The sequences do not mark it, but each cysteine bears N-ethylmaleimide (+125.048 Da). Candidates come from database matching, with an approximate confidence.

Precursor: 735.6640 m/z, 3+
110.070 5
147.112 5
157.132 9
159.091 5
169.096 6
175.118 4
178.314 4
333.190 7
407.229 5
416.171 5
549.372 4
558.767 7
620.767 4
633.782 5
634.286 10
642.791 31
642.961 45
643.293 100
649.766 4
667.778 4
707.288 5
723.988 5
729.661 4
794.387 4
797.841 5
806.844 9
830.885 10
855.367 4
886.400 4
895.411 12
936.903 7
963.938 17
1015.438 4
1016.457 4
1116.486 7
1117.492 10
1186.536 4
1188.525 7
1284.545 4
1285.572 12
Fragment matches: 110.07: imm H; 147.11: y1; 159.09: imm W; 333.19: y2; 416.17: b3; 642.96: y16^3+; 643.29: y16^3+ iso1; 649.77: b11^2+; 729.66: precursor-18^3+; 794.39: y6; 797.84: b14-18^2+; 806.84: b14^2+; 830.89: y14^2+; 855.37: b15^2+; 886.40: y15-18^2+; 895.41: y15^2+; 936.90: b16^2+; 963.94: y16^2+
Proposed sequence: FMHEGSSQQEHLSNPYWK
Posterior probability: 0.99
Chemical formula: C98H137N27O30S
Monoisotopic mass: 2203.9745 Da
Error: -2.0 ppm
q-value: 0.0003
Precursor neutral mass: 2203.970 Da

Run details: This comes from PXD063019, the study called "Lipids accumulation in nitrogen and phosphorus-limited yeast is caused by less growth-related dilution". The study covers Yarrowia lipolytica and Rhodotorula toruloides. Conditions of this sample: strain: IFO0880; material: cells; method: label-free data-dependent acquisition, Orbitrap Fusion Lumos. Cleaved with trypsin. Fragmentation: HCD.